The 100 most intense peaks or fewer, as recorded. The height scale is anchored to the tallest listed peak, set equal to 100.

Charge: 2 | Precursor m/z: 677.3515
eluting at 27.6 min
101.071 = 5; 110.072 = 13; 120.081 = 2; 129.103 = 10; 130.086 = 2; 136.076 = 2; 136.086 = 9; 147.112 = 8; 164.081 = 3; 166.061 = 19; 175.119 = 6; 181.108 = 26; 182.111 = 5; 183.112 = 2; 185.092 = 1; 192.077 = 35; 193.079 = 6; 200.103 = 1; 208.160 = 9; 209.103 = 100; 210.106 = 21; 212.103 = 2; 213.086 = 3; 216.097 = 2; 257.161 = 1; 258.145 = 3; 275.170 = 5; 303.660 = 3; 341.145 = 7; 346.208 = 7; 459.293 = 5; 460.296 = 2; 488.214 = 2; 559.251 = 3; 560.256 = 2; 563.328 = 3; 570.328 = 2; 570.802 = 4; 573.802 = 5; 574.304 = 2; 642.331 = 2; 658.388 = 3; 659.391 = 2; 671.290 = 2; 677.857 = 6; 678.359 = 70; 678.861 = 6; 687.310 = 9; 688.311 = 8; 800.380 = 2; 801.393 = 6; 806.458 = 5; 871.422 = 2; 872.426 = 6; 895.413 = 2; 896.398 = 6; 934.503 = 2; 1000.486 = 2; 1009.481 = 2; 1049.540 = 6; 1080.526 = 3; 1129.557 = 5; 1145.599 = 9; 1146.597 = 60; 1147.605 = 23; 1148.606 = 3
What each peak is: 101.071 = immonium Q; 110.072 = immonium H; 120.081 = immonium F; 129.103 = y1-18; 130.086 = y1-17; 147.112 = y1; 181.108 = a2; 182.111 = a2 13C; 185.092 = internal-PD-28; 200.103 = internal-AQ; 209.103 = b2; 210.106 = b2 13C; 213.086 = internal-PD; 257.161 = y2-18; 258.145 = y2-17; 275.170 = y2; 341.145 = internal-PDQ; 346.208 = y3; 459.293 = y4; 460.296 = y4 13C; 488.214 = internal-PDQF; 559.251 = internal-PDQFA; 570.328 = y5-17; 658.388 = y6; 659.391 = y6 13C; 687.310 = internal-PDQFAQ; 895.413 = b8; 1145.599 = y10
Ranked matches:
1) AHPDQFAQIAQK (very strong, 99%)
Explained intensity: 43%
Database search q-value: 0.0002
Neutral mass: 1352.688 Da

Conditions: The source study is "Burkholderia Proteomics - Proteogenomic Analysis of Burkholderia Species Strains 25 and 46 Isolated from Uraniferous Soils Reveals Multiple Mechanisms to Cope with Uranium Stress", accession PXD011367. The sample was obtained from Burkholderia sp. H5.7(2011). Recorded for this sample: strain: SRS-46; genome: SAMN08567954; material: cells; treatment: uranyl nitrate; dose: 1000 µM uranium; time: 1 day; medium: 4 M medium with 0.04% yeast extract. The digest was prepared with trypsin. Spectrometer: Q Exactive.